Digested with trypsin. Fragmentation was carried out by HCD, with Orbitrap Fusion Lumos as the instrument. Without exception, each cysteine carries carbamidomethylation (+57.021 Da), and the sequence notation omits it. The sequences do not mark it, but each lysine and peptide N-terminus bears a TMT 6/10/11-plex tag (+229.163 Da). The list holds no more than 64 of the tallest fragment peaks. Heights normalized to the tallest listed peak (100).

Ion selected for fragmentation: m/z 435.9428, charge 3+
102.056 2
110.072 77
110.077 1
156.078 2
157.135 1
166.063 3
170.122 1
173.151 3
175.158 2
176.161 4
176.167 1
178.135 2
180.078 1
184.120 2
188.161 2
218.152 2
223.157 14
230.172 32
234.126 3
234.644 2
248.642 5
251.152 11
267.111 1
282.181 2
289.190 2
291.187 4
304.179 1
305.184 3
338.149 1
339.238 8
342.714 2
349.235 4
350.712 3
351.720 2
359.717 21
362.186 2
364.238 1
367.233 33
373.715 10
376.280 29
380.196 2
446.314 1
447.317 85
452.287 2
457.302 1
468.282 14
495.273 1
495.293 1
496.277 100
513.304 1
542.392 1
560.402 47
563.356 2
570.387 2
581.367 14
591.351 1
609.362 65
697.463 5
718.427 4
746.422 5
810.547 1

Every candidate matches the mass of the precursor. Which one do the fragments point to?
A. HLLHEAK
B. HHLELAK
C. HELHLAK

C, i.e. HELHLAK. The matched b and y ions number 4 for A, 7 for B and 14 for C.

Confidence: 99%
Interpreted peaks: 376.280 y1 +K | 447.317 y2 +A | 560.402 y3 +L | 697.463 y4 +H | 349.235 y4^2 | 810.547 y5 +L | 367.233 b1 +H | 184.120 b1^2 | 496.277 b2 +E | 248.642 b2^2 | 609.362 b3 +L | 305.184 b3^2 | 746.422 b4 +H | 373.715 b4^2 | 542.392 y3-H2O | 591.351 b3-H2O | 339.238 a1 | 468.282 a2 | 581.367 a3 | 718.427 a4 | 223.157 internal LH-CO | 251.152 internal LH | 362.186 internal ELH-H2O | 364.238 internal LHL | 380.196 internal ELH | 102.056 immonium E | 110.072 immonium H | 230.172 intact tag